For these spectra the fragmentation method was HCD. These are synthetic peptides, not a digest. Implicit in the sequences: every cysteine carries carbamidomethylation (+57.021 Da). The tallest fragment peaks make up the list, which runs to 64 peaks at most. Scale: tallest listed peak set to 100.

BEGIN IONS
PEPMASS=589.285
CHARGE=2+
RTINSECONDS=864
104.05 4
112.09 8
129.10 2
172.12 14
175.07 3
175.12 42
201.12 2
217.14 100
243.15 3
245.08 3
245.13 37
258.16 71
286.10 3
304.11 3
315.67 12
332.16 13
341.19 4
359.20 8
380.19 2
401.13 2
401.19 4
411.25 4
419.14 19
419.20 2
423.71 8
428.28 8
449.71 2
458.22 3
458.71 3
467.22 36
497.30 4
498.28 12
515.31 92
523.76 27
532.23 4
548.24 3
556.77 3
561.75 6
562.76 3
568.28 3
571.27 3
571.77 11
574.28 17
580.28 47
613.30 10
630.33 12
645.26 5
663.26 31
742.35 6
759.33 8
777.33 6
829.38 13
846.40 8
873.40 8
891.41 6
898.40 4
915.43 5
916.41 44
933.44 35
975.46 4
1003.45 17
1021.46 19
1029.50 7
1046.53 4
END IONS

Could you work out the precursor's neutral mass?
With 1.00728 as the proton mass, (m/z − 1.00728) × 2 = 1176.555 Da.

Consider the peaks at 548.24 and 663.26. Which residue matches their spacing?
Gap 115.02: aspartate (D), residue mass 115.03.

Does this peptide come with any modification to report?
Nope.

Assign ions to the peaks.
y1 +R at 175.12, y3 +PR at 428.28, y4 +S at 515.31, y5 +D at 630.33, y5++ at 315.67, y6++ +E at 380.19, y7 +S at 846.40, y7++ at 423.71, y8 +S at 933.44, y8++ at 467.22, y9 +L at 1046.53, y9++ at 523.76, b2 +ML at 245.13, b3 +S at 332.16, b4 +S at 419.20, b5 +E at 548.24, b6 +D at 663.26, b9 +SPR at 1003.45, y3-NH3 at 411.25, y4-H2O at 497.30, y4-NH3 at 498.28, y5-NH3 at 613.30, y6-NH3 at 742.35, y7-NH3 at 829.38, y8-H2O at 915.43, y8-NH3 at 916.41, y8-H2O++ at 458.22, y8-NH3++ at 458.71, y9-NH3 at 1029.50, b4-H2O at 401.19, b6-H2O at 645.26, a2 at 217.14, a9 at 975.46, prec-H2O++ at 580.28, int. SS at 175.07, int. LS at 201.12, int. ED at 245.08, int. SSE-H2O at 286.10, int. SSE at 304.11, int. SPR at 341.19, int. SSED at 419.14, imm(M) at 104.05, imm(R-NH3) at 112.09

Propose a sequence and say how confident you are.
MLSSEDSPRR
Chance of being right: 0.99

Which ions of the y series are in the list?
y1, y3, y4, y5, y6, y7, y8 and y9.

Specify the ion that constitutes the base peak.
Peak at m/z 217.14, assigned a2: the first 2 residues (ML), charge 1+, minus CO.

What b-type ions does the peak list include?
b2, b3, b4, b5, b6 and b9.